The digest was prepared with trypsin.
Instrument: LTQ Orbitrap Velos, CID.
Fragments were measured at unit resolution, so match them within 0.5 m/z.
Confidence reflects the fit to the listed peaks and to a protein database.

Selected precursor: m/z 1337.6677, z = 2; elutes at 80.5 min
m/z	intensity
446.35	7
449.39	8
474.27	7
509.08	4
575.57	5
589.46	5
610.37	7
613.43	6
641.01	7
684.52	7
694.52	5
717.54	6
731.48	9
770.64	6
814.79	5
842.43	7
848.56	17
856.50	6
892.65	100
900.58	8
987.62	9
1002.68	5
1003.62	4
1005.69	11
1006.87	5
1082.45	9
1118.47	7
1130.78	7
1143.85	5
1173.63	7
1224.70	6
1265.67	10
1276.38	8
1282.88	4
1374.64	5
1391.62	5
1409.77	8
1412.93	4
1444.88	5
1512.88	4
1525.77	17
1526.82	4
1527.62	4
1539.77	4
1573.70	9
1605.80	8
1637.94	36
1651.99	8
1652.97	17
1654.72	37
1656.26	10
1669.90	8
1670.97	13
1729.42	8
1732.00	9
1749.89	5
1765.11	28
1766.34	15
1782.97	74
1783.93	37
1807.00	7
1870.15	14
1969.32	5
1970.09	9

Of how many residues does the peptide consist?
Peptide length = 23 residues.

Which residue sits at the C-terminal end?
Lysine [K].

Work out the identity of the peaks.
694.52  y6
1005.69  y9 +IPT
1265.67  y11 +FL
1412.93  y12 +M[Oxidation]
1654.72  y14 +QN
1870.15  y16 +SQ
1969.32  y17 +V
1409.77  b12
1669.90  b14 +FL
589.46  y5-H2O
987.62  y9-H2O
1637.94  y14-NH3
1002.68  b9-H2O
1130.78  b10-H2O
1391.62  b12-H2O
1539.77  b13-NH3
1651.99  b14-H2O
1652.97  b14-NH3
892.65  y8 or b8
1765.11  b15-H2O or y15-H2O
1782.97  y15 or b15
1006.87  y9 isotope

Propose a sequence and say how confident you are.
ESVNYLVSQQNM[Oxidation]FLIPTSYSPLK
Confidence: 0.90

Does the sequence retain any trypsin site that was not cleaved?
Zero missed sites.